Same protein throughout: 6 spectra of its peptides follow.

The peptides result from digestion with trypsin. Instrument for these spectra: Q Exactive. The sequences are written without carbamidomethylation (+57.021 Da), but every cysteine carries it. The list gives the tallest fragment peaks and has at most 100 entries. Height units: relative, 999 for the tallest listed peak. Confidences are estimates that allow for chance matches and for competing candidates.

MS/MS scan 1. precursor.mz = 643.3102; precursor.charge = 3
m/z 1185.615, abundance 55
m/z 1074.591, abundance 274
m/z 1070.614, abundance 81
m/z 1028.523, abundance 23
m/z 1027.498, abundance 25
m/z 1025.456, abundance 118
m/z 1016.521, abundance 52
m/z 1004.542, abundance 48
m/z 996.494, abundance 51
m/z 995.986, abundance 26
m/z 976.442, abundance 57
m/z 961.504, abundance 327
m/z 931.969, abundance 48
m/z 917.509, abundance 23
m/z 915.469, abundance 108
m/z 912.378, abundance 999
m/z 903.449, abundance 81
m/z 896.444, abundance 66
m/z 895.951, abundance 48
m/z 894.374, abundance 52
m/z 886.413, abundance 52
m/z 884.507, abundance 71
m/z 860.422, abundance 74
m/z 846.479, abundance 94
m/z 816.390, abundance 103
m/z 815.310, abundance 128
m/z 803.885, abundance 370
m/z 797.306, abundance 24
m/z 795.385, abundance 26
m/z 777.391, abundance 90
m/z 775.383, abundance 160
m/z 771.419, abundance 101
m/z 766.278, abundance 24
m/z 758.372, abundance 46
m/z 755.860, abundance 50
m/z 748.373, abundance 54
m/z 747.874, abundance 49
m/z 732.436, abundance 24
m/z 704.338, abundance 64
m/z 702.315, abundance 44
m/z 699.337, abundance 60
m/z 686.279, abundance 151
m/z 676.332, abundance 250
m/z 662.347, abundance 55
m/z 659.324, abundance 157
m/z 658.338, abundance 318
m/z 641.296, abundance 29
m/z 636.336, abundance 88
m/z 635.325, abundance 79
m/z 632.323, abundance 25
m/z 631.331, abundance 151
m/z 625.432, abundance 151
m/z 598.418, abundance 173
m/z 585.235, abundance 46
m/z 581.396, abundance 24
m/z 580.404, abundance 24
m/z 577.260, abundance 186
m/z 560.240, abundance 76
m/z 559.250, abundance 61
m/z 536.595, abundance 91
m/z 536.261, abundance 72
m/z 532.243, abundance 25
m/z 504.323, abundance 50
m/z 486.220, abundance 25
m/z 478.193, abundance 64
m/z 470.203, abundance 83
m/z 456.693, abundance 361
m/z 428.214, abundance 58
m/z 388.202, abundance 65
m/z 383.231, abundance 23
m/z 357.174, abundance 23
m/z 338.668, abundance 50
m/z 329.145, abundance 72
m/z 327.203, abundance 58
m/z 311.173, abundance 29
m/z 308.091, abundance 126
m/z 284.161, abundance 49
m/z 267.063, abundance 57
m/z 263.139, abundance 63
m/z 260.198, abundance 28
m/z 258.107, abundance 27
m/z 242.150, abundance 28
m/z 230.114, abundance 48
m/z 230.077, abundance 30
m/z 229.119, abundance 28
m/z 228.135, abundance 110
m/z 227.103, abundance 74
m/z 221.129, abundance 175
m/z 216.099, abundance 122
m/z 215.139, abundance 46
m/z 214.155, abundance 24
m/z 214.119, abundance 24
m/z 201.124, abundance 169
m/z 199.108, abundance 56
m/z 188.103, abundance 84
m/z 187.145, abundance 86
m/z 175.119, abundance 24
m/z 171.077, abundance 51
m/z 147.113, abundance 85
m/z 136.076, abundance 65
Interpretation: TFDNVVVQLPETDCYK
Estimated probability: 0.99
Identified fragments:
  136.076 imm. Y
  147.113 y1
  221.129 a2
  327.203 internal VVQ
  329.145 internal DNV
  428.214 internal DNVV
  456.693 y7++
  470.203 y3
  478.193 b4
  559.250 b5-H2O
  560.240 b5-NH3
  577.260 b5
  585.235 y4
  676.332 b6
  686.279 y5
  758.372 b7-NH3
  797.306 y6-H2O
  815.310 y6
  886.413 b8-NH3
  894.374 y7-H2O
  903.449 b8
  912.378 y7
  1016.521 b9
  1025.456 y8

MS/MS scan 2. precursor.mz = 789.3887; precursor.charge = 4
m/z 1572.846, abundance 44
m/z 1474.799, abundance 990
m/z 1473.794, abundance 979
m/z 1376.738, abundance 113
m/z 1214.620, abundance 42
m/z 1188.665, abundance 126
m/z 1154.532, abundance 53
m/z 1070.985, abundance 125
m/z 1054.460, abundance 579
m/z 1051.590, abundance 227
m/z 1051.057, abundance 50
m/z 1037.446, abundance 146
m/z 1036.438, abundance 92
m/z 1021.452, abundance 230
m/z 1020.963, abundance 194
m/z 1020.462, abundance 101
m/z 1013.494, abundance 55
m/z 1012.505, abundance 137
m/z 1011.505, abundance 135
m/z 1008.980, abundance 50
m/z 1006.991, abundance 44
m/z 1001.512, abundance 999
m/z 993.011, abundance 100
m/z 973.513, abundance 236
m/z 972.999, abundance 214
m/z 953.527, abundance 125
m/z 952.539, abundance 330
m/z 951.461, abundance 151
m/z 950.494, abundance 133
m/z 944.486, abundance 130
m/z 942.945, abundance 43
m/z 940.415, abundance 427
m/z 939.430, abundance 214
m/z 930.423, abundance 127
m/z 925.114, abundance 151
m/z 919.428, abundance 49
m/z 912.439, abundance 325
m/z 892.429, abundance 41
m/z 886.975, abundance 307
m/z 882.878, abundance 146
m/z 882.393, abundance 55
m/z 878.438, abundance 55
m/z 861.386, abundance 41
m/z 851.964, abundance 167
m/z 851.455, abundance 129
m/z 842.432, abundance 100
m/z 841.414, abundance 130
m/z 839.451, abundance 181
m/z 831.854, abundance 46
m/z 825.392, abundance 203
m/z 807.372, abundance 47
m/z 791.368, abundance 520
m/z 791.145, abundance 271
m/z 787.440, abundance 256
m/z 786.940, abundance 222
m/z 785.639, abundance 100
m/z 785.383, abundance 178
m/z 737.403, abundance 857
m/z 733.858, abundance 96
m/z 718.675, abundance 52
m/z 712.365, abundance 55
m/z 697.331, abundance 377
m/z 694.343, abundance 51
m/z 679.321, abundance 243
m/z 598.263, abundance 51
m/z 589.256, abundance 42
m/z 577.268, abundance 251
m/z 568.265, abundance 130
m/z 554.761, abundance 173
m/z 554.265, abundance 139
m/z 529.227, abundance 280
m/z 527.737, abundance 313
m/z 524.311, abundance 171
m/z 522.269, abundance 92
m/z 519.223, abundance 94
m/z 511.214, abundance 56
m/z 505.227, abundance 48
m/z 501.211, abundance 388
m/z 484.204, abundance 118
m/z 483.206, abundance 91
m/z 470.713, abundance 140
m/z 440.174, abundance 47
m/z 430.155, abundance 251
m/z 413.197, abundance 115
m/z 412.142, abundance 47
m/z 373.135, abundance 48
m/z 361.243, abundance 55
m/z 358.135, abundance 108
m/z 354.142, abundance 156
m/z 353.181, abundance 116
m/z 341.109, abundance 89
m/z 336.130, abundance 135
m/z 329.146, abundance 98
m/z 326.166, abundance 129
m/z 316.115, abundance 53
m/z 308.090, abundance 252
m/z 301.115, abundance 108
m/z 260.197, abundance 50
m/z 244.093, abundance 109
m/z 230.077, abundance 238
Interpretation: ESHFPVQDNVGGDAEVPSTHVLSLDYTLK
Estimated probability: 0.99
Identified fragments:
  230.077 internal DN
  244.093 internal QD
  260.197 y2
  301.115 internal GGDA
  316.115 internal DAE
  329.146 internal DNV
  336.130 b3-H2O
  354.142 b3
  358.135 internal QDN
  361.243 y3
  373.135 internal GDAE
  413.197 b7++
  470.713 b8++
  483.206 b4-H2O
  501.211 b4
  519.223 b9-NH3++
  522.269 internal PSTHV
  524.311 y4
  527.737 b9++
  568.265 b10-H2O++
  577.268 b10++
  598.263 b5
  679.321 b6-H2O
  697.331 b6
  737.403 y13++
  786.940 y14++
  787.440 y14++ isotope
  807.372 b7-H2O
  825.392 b7
  839.451 y7
  851.455 y15++
  851.964 y15++ isotope
  886.975 y16++
  940.415 b8
  944.486 y17++
  952.539 y8
  972.999 y18++
  993.011 y19-NH3++
  1001.512 y19++
  1036.438 b9-H2O
  1037.446 b9-NH3
  1051.057 y20++
  1051.590 y9
  1054.460 b9
  1188.665 y10
  1376.738 y12
  1473.794 y13
  1474.799 y13 isotope
  1572.846 y14

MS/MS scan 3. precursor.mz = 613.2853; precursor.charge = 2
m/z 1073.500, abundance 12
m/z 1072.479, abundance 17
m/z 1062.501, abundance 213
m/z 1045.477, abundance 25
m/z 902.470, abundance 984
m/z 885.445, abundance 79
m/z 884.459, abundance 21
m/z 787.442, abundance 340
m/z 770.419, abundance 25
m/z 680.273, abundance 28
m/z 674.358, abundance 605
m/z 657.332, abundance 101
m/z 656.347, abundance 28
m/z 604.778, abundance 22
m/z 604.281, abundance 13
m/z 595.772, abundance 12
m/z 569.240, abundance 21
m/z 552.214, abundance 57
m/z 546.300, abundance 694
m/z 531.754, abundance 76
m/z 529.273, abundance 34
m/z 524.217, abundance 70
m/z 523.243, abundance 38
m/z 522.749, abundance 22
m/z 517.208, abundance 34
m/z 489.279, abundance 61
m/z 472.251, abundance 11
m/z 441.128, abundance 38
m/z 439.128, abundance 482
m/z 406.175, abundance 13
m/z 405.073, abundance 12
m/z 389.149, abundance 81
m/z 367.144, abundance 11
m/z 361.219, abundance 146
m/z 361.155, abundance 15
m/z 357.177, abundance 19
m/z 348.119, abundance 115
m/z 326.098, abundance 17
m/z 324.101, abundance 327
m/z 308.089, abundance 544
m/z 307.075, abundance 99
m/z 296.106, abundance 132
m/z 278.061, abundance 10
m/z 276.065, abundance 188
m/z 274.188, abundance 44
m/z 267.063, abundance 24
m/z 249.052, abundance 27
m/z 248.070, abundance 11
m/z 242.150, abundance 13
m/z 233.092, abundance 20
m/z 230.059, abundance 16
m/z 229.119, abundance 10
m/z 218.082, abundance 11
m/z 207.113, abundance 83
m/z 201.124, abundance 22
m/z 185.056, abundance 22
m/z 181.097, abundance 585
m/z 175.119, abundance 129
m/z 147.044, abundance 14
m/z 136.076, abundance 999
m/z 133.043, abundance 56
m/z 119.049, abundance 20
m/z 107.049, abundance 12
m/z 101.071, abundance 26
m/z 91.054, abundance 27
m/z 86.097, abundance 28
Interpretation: YCDLQGQSVR
Estimated probability: 0.99
Identified fragments:
  86.097 imm. L/I
  101.071 imm. Q
  133.043 imm. C(cam)
  136.076 imm. Y
  175.119 y1
  201.124 internal DL-CO
  229.119 internal DL
  242.150 internal LQ
  248.070 internal CD-CO
  274.188 y2
  276.065 internal CD
  296.106 a2
  324.101 b2
  357.177 internal DLQ
  361.219 y3
  389.149 internal CDL
  439.128 b3
  472.251 y4-NH3
  489.279 y4
  517.208 internal CDLQ
  522.749 y9-H2O++
  523.243 y9-NH3++
  524.217 a4
  529.273 y5-NH3
  531.754 y9++
  546.300 y5
  552.214 b4
  604.281 p-H2O++
  604.778 p-NH3++
  656.347 y6-H2O
  657.332 y6-NH3
  674.358 y6
  680.273 b5
  770.419 y7-NH3
  787.442 y7
  884.459 y8-H2O
  885.445 y8-NH3
  902.470 y8
  1045.477 y9-NH3
  1062.501 y9

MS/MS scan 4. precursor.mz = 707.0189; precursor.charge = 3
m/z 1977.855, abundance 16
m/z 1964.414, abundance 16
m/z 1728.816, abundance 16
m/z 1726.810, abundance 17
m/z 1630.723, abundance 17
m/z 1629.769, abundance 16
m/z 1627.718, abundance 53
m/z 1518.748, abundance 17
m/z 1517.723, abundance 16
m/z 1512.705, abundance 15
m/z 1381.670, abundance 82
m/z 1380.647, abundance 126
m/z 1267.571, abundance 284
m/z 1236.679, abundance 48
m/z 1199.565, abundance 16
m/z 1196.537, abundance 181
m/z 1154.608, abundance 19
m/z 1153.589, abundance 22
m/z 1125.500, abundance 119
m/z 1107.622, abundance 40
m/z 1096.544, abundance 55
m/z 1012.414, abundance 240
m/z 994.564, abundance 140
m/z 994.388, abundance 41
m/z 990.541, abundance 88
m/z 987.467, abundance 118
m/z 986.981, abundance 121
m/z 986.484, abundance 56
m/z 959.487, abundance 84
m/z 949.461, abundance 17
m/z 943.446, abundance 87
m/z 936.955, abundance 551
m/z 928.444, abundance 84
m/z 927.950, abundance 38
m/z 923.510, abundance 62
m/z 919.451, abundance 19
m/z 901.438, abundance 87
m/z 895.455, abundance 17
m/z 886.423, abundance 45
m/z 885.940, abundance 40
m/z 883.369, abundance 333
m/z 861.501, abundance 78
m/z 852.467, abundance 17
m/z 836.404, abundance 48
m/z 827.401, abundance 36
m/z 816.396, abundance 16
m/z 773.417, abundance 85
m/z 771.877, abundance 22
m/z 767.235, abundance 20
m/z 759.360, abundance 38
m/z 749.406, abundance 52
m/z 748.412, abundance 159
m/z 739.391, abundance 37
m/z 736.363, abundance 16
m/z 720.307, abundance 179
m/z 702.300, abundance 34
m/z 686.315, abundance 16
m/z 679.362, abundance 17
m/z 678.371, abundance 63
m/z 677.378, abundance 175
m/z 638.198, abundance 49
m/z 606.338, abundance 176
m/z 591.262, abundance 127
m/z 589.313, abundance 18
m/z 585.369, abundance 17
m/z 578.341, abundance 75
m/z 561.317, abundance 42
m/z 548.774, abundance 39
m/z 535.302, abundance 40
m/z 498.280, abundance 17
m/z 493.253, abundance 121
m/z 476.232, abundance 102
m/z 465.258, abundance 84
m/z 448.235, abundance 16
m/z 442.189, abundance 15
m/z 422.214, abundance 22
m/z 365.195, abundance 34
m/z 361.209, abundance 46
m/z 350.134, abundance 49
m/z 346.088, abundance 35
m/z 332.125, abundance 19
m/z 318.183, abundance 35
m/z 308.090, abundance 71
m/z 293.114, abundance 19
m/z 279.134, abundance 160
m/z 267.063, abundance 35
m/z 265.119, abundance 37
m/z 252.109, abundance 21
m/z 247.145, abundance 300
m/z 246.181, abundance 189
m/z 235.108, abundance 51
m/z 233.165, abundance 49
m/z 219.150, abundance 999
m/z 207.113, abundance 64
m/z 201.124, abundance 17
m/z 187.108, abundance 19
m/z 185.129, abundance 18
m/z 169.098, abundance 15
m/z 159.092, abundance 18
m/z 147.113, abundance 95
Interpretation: FVAGLNHLAALEYEDDDVK
Estimated probability: 0.99
Identified fragments:
  147.113 y1
  185.129 internal LA
  219.150 a2
  246.181 y2
  247.145 b2
  252.109 internal NH
  265.119 internal EY-CO
  293.114 internal EY
  318.183 b3
  346.088 internal DDD
  361.209 y3
  365.195 internal LNH
  422.214 internal GLNH
  442.189 y7++
  476.232 y4
  591.262 y5
  702.300 y6-H2O
  720.307 y6
  739.391 b7
  759.360 y13++
  852.467 b8
  883.369 y7
  901.438 y16++
  923.510 b9
  927.950 y17-H2O++
  928.444 y17-H2O++ isotope
  936.955 y17++
  986.484 y18++
  986.981 b18++
  1012.414 y8
  1107.622 b11
  1125.500 y9
  1196.537 y10
  1236.679 b12
  1267.571 y11
  1380.647 y12
  1517.723 y13
  1726.810 y15-H2O

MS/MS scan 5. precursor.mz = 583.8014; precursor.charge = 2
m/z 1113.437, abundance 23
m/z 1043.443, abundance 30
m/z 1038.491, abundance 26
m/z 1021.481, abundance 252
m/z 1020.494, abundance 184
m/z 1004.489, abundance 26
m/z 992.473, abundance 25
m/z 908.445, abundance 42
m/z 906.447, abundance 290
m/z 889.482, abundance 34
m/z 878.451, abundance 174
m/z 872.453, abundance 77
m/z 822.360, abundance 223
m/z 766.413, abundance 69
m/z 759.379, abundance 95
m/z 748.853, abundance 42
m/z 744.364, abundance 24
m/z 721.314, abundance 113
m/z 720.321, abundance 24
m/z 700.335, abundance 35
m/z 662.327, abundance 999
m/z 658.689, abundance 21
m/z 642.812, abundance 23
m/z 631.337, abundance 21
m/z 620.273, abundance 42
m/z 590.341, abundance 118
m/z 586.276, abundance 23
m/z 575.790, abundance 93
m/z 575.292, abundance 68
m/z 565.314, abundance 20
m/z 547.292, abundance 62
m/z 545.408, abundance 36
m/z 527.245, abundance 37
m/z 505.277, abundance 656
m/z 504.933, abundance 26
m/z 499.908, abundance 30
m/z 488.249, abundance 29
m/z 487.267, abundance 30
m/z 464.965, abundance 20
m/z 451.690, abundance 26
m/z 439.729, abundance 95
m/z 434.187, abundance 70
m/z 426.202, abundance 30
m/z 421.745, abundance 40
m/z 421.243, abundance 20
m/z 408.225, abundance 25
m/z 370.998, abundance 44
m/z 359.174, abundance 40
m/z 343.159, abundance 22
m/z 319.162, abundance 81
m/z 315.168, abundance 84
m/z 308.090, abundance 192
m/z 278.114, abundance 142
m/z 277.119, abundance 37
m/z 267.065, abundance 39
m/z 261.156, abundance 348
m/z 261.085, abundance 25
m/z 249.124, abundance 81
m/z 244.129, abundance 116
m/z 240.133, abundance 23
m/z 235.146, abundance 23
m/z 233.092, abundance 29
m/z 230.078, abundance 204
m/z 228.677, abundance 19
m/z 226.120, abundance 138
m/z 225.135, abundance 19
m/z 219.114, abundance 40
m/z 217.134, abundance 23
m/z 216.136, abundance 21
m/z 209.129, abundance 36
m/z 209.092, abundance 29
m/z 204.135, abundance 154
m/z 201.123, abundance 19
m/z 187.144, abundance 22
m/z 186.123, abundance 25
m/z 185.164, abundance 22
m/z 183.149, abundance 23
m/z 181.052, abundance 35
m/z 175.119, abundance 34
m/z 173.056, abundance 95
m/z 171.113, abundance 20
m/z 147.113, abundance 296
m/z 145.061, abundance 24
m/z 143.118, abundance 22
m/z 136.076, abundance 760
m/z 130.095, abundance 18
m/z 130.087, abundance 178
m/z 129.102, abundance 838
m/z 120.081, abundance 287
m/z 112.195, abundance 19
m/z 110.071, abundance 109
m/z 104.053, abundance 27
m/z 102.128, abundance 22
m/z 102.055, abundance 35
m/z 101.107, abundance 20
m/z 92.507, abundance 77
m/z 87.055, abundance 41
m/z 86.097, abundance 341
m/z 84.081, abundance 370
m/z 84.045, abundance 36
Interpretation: YNLRDPFNK
Estimated probability: 0.99
Identified fragments:
  84.081 imm. K-NH3
  86.097 imm. L/I
  87.055 imm. N
  101.107 imm. K
  120.081 imm. F
  129.102 y1-H2O
  130.087 y1-NH3
  136.076 imm. Y
  147.113 y1
  244.129 y2-NH3
  261.085 b2-NH3
  261.156 y2
  278.114 b2
  359.174 internal PFN
  408.225 y3
  487.267 y4-H2O
  488.249 y4-NH3
  505.277 y4
  575.292 p-NH3++
  575.790 p-NH3++ isotope
  662.327 b5
  759.379 b6
  878.451 a7
  906.447 b7
  1020.494 b8

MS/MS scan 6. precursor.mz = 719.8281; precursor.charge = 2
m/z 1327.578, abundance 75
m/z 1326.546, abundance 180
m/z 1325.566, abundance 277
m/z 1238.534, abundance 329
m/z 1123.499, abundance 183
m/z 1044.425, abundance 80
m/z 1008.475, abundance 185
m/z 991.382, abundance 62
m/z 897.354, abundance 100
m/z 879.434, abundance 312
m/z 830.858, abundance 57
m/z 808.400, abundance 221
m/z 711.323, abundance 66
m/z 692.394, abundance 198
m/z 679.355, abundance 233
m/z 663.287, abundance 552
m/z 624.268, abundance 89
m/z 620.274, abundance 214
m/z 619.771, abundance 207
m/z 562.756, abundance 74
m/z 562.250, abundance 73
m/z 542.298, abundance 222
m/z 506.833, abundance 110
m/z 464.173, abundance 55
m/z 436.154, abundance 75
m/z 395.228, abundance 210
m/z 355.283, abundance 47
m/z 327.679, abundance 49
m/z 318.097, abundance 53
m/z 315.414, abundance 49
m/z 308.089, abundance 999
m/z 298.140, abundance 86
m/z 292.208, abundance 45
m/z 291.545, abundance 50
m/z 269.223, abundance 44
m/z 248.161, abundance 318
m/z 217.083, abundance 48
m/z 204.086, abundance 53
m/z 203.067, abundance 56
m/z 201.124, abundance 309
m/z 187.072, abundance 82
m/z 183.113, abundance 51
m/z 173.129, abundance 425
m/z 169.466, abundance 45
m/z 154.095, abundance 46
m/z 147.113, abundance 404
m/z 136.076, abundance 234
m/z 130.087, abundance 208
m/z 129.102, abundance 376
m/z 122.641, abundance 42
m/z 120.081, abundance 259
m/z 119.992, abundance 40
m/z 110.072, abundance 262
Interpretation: LSDDEAEHFFTK
Estimated probability: 0.99
Identified fragments:
  110.072 imm. H
  120.081 imm. F
  129.102 y1-H2O
  130.087 y1-NH3
  147.113 y1
  173.129 a2
  183.113 b2-H2O
  201.124 b2
  203.067 internal SD
  248.161 y2
  298.140 b3-H2O
  395.228 y3
  542.298 y4
  562.250 y9++
  562.756 y9++ isotope
  619.771 y10++
  620.274 y10++ isotope
  663.287 y11++
  679.355 y5
  711.323 p-NH3++
  808.400 y6
  879.434 y7
  897.354 b8
  1008.475 y8
  1044.425 b9
  1123.499 y9
  1238.534 y10
  1325.566 y11

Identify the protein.
Hemelipoglycoprotein, putative (IscW_ISCW021709, B7Q406, Ixodes scapularis).